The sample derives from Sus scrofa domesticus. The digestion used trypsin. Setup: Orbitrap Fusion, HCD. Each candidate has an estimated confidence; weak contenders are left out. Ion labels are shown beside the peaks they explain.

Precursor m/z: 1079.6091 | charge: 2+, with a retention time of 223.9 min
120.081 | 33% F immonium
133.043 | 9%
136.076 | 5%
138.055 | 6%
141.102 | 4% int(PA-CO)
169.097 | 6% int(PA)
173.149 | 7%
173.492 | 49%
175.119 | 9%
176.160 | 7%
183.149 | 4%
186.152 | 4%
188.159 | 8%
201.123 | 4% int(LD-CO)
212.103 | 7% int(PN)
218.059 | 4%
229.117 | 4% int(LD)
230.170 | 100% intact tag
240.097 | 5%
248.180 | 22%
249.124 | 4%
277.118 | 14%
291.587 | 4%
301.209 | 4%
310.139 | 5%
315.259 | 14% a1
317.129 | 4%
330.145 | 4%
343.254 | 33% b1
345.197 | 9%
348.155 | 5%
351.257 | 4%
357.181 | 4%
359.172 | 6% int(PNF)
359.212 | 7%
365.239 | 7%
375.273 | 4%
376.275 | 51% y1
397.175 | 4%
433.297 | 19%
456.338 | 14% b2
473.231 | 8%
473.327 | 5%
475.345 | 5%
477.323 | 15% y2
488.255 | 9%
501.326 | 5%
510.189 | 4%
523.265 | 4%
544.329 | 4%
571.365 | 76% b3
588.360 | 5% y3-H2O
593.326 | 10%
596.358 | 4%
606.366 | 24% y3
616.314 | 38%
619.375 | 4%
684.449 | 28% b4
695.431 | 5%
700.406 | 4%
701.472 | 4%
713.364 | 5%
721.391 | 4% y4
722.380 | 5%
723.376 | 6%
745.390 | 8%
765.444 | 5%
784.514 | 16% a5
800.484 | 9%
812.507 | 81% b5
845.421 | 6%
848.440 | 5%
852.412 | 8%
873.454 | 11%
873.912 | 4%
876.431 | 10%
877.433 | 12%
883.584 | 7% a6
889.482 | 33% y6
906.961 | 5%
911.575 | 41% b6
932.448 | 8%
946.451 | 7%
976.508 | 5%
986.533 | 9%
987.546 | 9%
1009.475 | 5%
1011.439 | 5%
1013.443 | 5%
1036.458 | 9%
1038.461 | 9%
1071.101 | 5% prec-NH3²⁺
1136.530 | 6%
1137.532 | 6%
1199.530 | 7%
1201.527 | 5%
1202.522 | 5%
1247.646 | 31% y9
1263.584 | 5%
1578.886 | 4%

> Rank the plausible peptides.
(tmt)-LLDIQVPNFPADETK(tmt)
Confidence in the match: near certain

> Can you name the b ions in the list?
b1, b2, b3, b4, b5 and b6.

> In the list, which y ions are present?
y1, y2, y3, y4, y6 and y9.

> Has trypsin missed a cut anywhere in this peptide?
There are none.

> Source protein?
Glutamine--tRNA ligase (QARS1, A0A8D1LML5), residues 587 to 601; number of other genes with the same peptide: 1.